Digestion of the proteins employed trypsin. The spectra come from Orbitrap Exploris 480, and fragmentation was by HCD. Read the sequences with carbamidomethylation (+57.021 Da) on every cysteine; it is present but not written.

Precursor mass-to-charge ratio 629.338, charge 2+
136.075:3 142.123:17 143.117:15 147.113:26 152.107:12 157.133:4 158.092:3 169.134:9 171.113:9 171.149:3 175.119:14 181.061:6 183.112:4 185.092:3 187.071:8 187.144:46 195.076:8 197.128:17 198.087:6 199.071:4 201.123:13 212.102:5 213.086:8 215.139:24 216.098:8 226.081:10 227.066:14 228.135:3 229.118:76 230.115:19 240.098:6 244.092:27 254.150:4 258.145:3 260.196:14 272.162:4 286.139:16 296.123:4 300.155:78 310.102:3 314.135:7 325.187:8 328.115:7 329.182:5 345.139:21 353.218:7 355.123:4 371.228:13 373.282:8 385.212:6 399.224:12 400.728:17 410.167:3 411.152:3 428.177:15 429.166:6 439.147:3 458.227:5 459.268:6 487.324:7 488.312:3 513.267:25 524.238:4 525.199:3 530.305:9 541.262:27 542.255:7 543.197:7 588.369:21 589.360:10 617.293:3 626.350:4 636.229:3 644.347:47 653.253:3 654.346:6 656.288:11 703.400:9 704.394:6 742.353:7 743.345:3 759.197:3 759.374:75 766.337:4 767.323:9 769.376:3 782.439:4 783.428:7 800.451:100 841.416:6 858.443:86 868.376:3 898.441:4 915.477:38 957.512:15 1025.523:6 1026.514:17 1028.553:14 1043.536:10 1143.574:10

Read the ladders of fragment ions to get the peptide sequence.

The 2+ precursor at m/z 629.338 corresponds to a neutral mass of 1256.661 Da.

y series, C-terminal end first, starting from the mass of water plus a proton (19.018):
y1 147.113: +128.095 = K
y2 260.196: +113.083 = L/I
y3 373.282: +113.086 = L/I
y4 487.324: +114.042 = N
y5 588.369: +101.045 = T
y6 703.400: +115.031 = D
y7 800.451: +97.051 = P
y8 915.477: +115.026 = D
y9 1043.536: +128.059 = Q
From the last y ion to the intact peptide (MH+): 214.13 = a gap that could be L/I + T

For the b series, read from the N-terminus and start from a proton (1.007):
b2 215.139: +214.132 = a gap that could be L/I + T
b4 458.227: +243.088 = a gap that could be D + Q, or E + N, or G + W

That gives [214.132]QDPDTNLLK; these steps do not settle the rest. I and L are not distinguished.

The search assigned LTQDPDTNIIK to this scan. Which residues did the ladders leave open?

214.132 = LT (calculated 214.132)
The whole peptide comes to 1256.661 Da, against 1256.661 measured.

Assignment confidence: near certain
Fragment matches:
| m/z | ion |
|---|---|
| 147.113 | y(1) |
| 187.144 | a(2) |
| 197.128 | b(2)-H2O |
| 215.139 | b(2) |
| 260.196 | y(2) |
| 296.123 | internal PDT-H2O |
| 314.135 | internal PDT |
| 325.187 | b(3)-H2O |
| 328.115 | internal DPD |
| 329.182 | internal TNI |
| 345.139 | internal TQD |
| 373.282 | y(3) |
| 400.728 | y(7)^2+ |
| 428.177 | internal PDTN |
| 458.227 | b(4) |
| 487.324 | y(4) |
| 513.267 | y(9)-H2O^2+ |
| 541.262 | internal PDTNI |
| 588.369 | y(5) |
| 654.346 | internal PDTNII |
| 703.400 | y(6) |
| 782.439 | y(7)-H2O |
| 783.428 | y(7)-NH3 |
| 800.451 | y(7) |
| 868.376 | b(8)-NH3 |
| 915.477 | y(8) |
| 1025.523 | y(9)-H2O |
| 1026.514 | y(9)-NH3 |
| 1043.536 | y(9) |